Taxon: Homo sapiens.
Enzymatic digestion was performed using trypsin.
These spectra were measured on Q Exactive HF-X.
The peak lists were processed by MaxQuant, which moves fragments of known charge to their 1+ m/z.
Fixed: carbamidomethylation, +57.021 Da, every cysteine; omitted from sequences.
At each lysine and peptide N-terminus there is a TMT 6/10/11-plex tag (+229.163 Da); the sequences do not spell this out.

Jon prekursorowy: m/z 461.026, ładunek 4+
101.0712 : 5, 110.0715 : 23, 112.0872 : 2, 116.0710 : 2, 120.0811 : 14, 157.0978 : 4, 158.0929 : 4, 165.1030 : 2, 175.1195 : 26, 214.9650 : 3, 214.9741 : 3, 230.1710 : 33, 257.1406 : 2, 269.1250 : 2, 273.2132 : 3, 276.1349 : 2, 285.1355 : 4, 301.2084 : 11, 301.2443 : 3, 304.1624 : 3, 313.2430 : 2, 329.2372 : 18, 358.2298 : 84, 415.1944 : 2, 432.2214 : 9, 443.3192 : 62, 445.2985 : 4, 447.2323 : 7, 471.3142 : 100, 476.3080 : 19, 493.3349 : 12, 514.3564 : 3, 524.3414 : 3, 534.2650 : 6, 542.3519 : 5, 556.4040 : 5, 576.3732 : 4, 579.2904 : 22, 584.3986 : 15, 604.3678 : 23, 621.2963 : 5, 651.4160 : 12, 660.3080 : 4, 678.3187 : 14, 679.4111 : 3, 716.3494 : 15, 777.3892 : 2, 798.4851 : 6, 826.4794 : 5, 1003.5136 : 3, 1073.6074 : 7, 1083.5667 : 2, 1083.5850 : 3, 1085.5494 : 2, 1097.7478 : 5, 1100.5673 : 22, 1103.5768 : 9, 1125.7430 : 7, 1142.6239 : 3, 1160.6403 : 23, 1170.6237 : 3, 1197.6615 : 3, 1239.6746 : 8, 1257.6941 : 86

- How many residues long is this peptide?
  Length: 12 residues.

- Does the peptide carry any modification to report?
  No, none.

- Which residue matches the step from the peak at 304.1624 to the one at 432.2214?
  The two peaks differ by 128.0590; this matches glutamine (Q), residue mass 128.0586.

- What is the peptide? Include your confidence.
  AGLIPSKHFQER (confidence 99%)

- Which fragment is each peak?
  immonium Q at 101.07; immonium H at 110.07; immonium R-NH3 at 112.09; immonium F at 120.08; y1-NH3 at 158.09; y1 at 175.12; whole tag at 230.17; internal HF-CO at 257.14; a1 at 273.21; internal FQ at 276.13; internal HF at 285.14; b1 at 301.21; y2 at 304.16; b2 at 358.23; y3-NH3 at 415.19; y3 at 432.22; a3 at 443.32; internal SK at 445.30; b3 at 471.31; internal PSK-H2O at 524.34; internal PSK at 542.35; a4 at 556.40; y4 at 579.29; b4 at 584.40; internal PSKH at 679.41; y5 at 716.35; internal PSKHF at 826.48; y6 at 1073.61; a7 at 1097.75; b7 at 1125.74; y7-H2O at 1142.62; y7 at 1160.64; y8-H2O at 1239.67; y8 at 1257.69

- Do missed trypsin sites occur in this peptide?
  1, on the C-terminal side of K7.

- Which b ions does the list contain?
  b1, b2, b3, b4 and b7.

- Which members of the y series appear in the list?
  y1, y2, y3, y4, y5, y6, y7 and y8.